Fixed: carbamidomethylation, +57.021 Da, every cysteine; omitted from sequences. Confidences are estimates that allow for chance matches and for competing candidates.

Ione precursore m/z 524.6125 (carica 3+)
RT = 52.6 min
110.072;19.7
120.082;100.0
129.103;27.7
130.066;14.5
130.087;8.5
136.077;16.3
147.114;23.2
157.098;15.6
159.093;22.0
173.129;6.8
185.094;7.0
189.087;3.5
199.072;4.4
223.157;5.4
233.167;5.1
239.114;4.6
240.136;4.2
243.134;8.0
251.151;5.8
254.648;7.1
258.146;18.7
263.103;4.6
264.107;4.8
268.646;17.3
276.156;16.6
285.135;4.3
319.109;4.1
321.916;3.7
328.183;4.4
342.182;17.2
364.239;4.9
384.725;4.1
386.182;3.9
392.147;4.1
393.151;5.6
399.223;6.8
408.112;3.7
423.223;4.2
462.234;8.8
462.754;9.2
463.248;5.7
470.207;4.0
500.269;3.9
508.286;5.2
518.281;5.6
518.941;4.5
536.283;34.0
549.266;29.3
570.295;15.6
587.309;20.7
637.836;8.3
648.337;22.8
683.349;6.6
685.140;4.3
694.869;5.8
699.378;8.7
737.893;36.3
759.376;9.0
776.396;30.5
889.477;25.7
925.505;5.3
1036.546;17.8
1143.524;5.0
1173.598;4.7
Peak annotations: H immonium (110.072) | F immonium (120.082) | y1-H2O (129.103) | y2-NH3^2+ (130.066) | y1-NH3 (130.087) | y1 (147.114) | a2 (157.098) | W immonium (159.093) | b2 (185.094) | int TH (239.114) | y2-H2O (258.146) | b5^2+ (268.646) | y2 (276.156) | int HF (285.135) | b6^2+ (342.182) | int THF (386.182) | b4 (399.223) | y3 (462.234) | b8^2+ (462.754) | a5 (508.286) | b5-H2O (518.281) | parent-NH3^3+ (518.941) | b5 (536.283) | y4 (549.266) | y9^2+ (587.309) | y10^2+ (637.836) | y5 (648.337) | b6 (683.349) | y12^2+ (737.893) | y6-NH3 (759.376) | y6 (776.396) | y7 (889.477) | y8 (1036.546) | y9 (1173.598)
What it could be: {"PSITHFLQVSWEK": "confident, 99%"}
Molecular formula: C74H110N18O20
Monoisotopic mass: 1570.8144 Da
Mass error: +0.8 ppm
Explained intensity: 78%
From protein: DNA repair protein XRCC4 (XRCC4, Q13426)
Taxon: Homo sapiens
Precursor neutral mass: 1570.816 Da
Order taken from the database: none

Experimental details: The sample is from Homo sapiens. Fragment ions were generated by HCD.